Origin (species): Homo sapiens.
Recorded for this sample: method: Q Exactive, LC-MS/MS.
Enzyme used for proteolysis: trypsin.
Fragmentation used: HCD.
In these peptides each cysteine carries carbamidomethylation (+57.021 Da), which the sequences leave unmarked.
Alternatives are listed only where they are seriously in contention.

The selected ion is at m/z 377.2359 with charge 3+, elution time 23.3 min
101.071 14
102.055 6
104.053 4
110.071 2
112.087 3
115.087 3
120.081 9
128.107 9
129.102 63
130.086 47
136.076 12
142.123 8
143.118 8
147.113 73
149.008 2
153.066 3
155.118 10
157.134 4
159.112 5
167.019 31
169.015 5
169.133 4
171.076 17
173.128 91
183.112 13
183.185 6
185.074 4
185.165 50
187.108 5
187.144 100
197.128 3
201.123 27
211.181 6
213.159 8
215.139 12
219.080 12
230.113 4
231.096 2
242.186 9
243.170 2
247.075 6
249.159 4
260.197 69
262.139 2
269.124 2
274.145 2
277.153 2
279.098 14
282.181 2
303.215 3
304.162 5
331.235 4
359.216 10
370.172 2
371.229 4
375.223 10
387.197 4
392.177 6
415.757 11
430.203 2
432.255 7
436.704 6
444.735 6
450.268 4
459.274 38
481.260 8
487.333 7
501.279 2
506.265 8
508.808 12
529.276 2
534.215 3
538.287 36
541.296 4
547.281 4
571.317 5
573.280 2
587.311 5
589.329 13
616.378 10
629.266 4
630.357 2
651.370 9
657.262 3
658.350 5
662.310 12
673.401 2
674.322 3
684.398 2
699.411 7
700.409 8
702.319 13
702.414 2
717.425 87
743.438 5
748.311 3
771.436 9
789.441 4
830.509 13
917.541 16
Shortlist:
* IVSITERALK	very high
Modified residues: none; Formula: C50H92N14O15; Calculated monoisotopic mass: 1128.6867 Da; Share of listed intensity explained: 45%; Bonds covered: 9 of 9; Precursor neutral mass: 1128.686 Da; Order not shown by the fragments: none
Marked peaks: Imm-E 102.055; Imm-R-NH3 112.087; y1-H2O 129.102; y1-NH3 130.086; y1 147.113; a2 185.165; b2 213.159; y2-H2O 242.186; y2-NH3 243.170; y2 260.197; b3-H2O 282.181; y3 331.235; y6^2 359.216; prec-H2O^3 371.229; internal TER 387.197; y7^2 415.757; y8-H2O^2 450.268; y8^2 459.274; y4 487.333; y9^2 508.808; y5 616.378; y6-H2O 699.411; y6 717.425; y7 830.509; y8 917.541